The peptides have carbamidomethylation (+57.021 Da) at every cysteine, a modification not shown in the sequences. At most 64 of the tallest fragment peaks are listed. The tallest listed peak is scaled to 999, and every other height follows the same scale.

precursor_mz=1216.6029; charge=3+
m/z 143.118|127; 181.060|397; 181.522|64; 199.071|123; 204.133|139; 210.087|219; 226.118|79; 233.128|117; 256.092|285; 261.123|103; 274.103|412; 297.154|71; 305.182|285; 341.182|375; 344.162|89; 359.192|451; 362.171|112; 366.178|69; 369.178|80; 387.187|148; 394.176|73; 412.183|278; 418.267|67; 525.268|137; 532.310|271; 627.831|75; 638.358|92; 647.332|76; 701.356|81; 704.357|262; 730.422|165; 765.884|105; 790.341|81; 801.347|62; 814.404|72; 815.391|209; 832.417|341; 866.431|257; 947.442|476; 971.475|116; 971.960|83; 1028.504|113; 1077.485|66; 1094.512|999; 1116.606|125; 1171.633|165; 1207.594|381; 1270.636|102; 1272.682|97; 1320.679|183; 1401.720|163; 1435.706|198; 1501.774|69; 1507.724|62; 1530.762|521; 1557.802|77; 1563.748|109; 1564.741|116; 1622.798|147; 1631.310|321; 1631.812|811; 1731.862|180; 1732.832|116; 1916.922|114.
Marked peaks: y10 at 1094.512; y30^2 iso1 at 1631.812; y9 at 947.442; a4 at 359.192; b3 at 274.103; y11 at 1207.594; y8 at 832.417; y30^2 at 1631.310; b3-H2O at 256.092; y3 at 305.182; int. PAGAD at 412.183; y5 at 532.310; y7 at 704.357; y17^2 at 866.431; y8-NH3 at 815.391; y13 at 1435.706; y12 at 1320.679; y17 at 1731.862; int. PYTIVR at 730.422; b4 at 387.187; y30-NH3^2 at 1622.798; y2 at 204.133; int. PAGADL at 525.268; b10 at 1116.606; b2-H2O at 199.071; int. PY-CO at 233.128; y15 iso1 at 1564.741; b17 at 1916.922; int. PYT at 362.171; y15 at 1563.748; int. PY at 261.123; int. PYT-H2O at 344.162; b4-H2O at 369.178; int. PAG at 226.118; b14 at 1557.802; y6 at 647.332; y8-H2O at 814.404; int. PAGA at 297.154; y4 at 418.267; y10-NH3 at 1077.485
Assignment: ESGIPYTIVRPCALTEEPAGADLIFDQGDNITGK (prob. 99%)
PTMs: only the fixed ones | Monoisotopic mass: 3646.7825 Da | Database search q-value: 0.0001 | Precursor neutral mass: 3646.787 Da

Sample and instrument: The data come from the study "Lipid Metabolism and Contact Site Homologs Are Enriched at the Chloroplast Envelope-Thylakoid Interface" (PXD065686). Material from Lathyrus oleraceus was analysed. Experimental condition: material: chloroplast membrane fraction; extract: sucrose gradient membrane fraction, in-gel tryptic digest. The enzyme used for digestion was trypsin. The experiment used Orbitrap Eclipse as its mass spectrometer.